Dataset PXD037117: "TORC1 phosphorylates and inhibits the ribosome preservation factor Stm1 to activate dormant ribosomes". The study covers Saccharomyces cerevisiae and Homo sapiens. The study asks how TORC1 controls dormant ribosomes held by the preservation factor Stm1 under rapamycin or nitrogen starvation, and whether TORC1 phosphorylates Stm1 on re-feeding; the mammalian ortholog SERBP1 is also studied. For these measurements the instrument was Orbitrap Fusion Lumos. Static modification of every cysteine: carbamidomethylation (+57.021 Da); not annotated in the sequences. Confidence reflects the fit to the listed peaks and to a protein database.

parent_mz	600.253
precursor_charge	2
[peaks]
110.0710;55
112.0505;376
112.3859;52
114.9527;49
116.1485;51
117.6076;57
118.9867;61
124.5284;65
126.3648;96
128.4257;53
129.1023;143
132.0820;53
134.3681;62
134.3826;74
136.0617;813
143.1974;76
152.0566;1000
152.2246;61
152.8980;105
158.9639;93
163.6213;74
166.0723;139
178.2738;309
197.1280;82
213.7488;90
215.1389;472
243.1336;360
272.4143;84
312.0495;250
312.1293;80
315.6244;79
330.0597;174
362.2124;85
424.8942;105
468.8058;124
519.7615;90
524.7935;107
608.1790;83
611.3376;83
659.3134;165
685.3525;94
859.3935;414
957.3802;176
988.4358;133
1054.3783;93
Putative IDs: no peptide assigned
Observed mass: 1198.491 Da